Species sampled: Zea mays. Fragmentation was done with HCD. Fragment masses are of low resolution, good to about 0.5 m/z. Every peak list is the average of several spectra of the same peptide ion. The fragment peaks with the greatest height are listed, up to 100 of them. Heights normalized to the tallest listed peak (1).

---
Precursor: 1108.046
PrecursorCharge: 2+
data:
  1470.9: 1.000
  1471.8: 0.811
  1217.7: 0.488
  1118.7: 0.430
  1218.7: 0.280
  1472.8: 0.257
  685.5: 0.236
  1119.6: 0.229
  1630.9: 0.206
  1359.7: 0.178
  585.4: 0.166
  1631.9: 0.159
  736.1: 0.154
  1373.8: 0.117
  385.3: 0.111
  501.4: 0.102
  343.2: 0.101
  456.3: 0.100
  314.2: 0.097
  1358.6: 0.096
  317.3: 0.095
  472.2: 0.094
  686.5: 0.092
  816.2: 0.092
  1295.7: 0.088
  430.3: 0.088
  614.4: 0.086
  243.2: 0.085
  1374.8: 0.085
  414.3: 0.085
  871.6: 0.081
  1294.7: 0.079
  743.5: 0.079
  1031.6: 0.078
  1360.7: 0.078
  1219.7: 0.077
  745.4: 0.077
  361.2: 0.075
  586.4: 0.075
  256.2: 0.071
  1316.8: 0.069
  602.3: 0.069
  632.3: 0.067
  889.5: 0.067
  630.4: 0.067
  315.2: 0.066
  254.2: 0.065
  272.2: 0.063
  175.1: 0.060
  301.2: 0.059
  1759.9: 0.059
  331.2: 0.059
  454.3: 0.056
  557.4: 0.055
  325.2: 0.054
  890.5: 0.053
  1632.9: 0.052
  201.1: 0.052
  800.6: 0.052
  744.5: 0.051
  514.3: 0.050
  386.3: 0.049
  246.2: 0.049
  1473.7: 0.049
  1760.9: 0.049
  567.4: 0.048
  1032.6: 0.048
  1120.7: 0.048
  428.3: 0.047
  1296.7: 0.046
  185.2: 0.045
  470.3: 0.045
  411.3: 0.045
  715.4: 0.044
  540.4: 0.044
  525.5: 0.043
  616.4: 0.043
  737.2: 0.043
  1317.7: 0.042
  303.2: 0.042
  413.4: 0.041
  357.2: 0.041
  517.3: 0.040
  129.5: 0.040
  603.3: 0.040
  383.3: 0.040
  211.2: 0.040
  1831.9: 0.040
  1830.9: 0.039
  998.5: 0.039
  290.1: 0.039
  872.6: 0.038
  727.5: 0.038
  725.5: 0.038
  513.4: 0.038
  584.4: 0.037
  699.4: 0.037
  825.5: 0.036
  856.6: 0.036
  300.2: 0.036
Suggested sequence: AALEAEC(cam)PGVVSC(cam)ADALALAAR
Assignment confidence: 99%
Not ruled out: none
Formula: C92H155N27O32S2
Monoisotopic mass: 2214.0773 Da
Matched intensity: 65%
Bond coverage: 19 of 21
Assignments: 175.1: y1; 246.2: y2; 256.2: b3; 300.2: y3-NH3; 317.3: y3; 357.2: a4; 385.3: b4; 413.4: y4-NH3; 428.3: a5; 430.3: y4; 456.3: b5; 501.4: y5; 557.4: a6; 567.4: b6-H2O; 585.4: b6; 586.4: b6 iso1; 614.4: y6; 685.5: y7; 686.5: y7 iso1; 727.5: b7-H2O; 736.1: y15^2+; 745.4: b7; 800.6: y8; 816.2: y16^2+; 871.6: y9; 872.6: y9 iso1; 998.5: b10; 1031.6: y10; 1032.6: y10 iso1; 1118.7: y11; 1119.6: y11 iso1; 1217.7: y12; 1218.7: y12 iso1; 1316.8: y13; 1317.7: y13 iso1; 1373.8: y14; 1374.8: y14 iso1; 1470.9: y15; 1471.8: y15 iso1; 1630.9: y16; 1631.9: y16 iso1; 1759.9: y17; 1760.9: y17 iso1; 1830.9: y18; 1831.9: y18 iso1